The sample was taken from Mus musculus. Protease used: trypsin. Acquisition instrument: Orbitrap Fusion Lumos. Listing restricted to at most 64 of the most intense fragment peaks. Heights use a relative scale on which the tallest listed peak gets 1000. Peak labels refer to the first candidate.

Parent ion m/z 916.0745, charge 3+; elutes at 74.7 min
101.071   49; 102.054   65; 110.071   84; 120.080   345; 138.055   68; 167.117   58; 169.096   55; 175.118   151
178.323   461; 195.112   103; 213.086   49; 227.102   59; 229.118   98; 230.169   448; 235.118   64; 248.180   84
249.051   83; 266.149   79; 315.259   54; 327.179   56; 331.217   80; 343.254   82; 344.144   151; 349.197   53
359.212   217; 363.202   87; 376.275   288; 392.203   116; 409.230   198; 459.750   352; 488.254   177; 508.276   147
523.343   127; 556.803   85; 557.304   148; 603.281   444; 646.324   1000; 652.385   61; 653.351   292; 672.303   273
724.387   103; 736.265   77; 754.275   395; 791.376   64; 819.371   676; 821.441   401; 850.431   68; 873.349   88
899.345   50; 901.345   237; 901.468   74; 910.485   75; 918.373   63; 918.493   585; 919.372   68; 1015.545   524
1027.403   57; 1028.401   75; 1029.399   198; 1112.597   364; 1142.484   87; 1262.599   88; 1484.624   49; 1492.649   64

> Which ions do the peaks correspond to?
175.118 y(1) +R | 409.230 y(3) +PH | 653.351 y(5) +PF | 327.179 y(5)^2 | 724.387 y(6) +A | 821.441 y(7) +P | 918.493 y(8) +P | 459.750 y(8)^2 | 1015.545 y(9) +P | 508.276 y(9)^2 | 1112.597 y(10) +P | 556.803 y(10)^2 | 359.212 b(1) +[TMT6plex]-E | 488.254 b(2) +E | 603.281 b(3) +D | 754.275 b(4) +C[Trioxidation] | 901.345 b(5) +F | 1029.399 b(6) +Q | 1142.484 b(7) +I | 392.203 y(3)-17 | 901.468 y(8)-17 | 736.265 b(4)-18 | 331.217 a(1) | 873.349 a(5) | 167.117 internal PP-28 | 169.096 internal PA | 195.112 internal PP | 229.118 internal LD | 235.118 internal PH | 266.149 internal PPA | 344.144 internal LDD | 363.202 internal PPPA | 557.304 internal PPPPAP | 101.071 Q immonium | 102.054 E immonium | 110.071 H immonium | 120.080 F immonium | 230.169 tag ion

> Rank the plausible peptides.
{"[TMT6plex]-EEDC[Trioxidation]FQILDDC[Methylthio]PPPPAPFPHR": "probable, 90%"}

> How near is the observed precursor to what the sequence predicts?
Theoretical m/z 916.0765; mass error -2.2 ppm.

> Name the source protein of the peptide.
Myosin light chain kinase 2, skeletal/cardiac muscle (Mylk2, Q8VCR8), residues 267 to 287.

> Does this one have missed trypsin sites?
The peptide contains none.